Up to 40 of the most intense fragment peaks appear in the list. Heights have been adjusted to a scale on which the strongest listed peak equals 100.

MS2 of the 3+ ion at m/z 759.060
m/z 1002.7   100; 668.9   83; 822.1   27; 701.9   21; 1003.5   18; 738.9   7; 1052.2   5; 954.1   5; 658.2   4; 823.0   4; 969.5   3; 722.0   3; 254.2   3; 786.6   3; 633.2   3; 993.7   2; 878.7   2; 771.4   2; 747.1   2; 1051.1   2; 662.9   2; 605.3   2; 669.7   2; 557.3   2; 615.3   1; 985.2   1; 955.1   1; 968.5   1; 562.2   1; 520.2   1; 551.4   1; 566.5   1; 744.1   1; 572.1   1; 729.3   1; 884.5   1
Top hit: ATVPC[+47.9847]LAEKLTSELITHIC[+57.0215]K, probability 0.90
PTMs: trioxidation on C5 and carbamidomethylation on C19 | Formula: C97H167N25O33S2 | Explained intensity: 82% | Backbone bonds with an ion: 9 of 19 | Protein match: Interferon-induced GTP-binding protein Mx1 (MX1, P20591) | Protein positions: 318-337 | Organism: Homo sapiens | Precursor neutral mass: 2274.158 Da | Residues the ladder does not order: A1-T2, K9-L14, T16-K20
Annotation: {"y5": 658.2, "y6 +I": 771.4, "y12^2+": 722.0, "y13^2+ +E": 786.6, "y14^2+ +A": 822.1, "y15^2+ +L": 878.7, "y16^2+ +C[+47.9847]": 954.1, "y17^2+ +P": 1002.7, "y17^3+": 668.9, "y18^2+ +V": 1052.2, "y18^3+": 701.9, "b6": 633.2, "y17-H2O^2+": 993.7, "b3-H2O": 254.2}

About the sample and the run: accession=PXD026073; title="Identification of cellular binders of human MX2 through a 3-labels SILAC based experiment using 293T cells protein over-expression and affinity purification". The sample material stems from Homo sapiens. Experimental condition: strain: 293T; material: cell lysate; extract: streptavidin affinity purification. The protease here was trypsin. Recorded on LTQ Orbitrap Velos. Fragment m/z values are accurate only to about 0.5.